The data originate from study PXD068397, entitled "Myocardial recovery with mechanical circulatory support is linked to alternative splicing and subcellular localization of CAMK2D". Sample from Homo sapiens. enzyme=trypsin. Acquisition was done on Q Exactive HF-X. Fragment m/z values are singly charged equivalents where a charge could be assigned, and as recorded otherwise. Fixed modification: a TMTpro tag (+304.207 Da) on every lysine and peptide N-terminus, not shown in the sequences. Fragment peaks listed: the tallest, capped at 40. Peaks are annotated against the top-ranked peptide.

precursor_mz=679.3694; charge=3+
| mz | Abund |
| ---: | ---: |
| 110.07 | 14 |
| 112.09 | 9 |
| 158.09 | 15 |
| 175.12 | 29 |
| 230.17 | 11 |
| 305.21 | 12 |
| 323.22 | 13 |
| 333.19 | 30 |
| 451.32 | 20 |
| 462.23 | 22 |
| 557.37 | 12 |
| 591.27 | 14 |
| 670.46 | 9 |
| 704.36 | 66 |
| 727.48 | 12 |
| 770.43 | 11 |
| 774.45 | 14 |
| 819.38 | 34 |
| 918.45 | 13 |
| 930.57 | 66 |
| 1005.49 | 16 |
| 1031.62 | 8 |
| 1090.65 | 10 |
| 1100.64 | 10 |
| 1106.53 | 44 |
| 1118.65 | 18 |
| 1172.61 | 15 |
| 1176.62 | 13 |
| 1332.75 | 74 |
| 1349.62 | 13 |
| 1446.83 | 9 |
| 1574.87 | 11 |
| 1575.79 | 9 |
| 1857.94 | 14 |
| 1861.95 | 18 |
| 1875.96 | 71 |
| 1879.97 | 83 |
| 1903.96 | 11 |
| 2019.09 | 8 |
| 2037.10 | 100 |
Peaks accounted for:
mz,ion
112.09,R-NH3 immonium
158.09,y1-NH3
175.12,y1
305.21,tag ion
333.19,y3
462.23,y4
557.37,b2-NH3
591.27,y5
670.46,b3-NH3
704.36,y6
727.48,b4-NH3
819.38,y7
918.45,y8
930.57,b6
1005.49,y9
1031.62,b7
1090.65,a8
1100.64,b8-H2O
1106.53,y10
1118.65,b8
1332.75,b10
1349.62,y13
1574.87,b12
1575.79,y15
Likeliest peptide: RILGADTSVDLEETGR
Probability correct: 0.99
Competing matches: none close
Calculated monoisotopic mass: 2035.0870 Da; Explained intensity: 57%; Bonds covered: 11 of 15; From protein: ATP synthase F(1) complex subunit alpha, mitochondrial (ATP5F1A, P25705); Position in protein: 58-73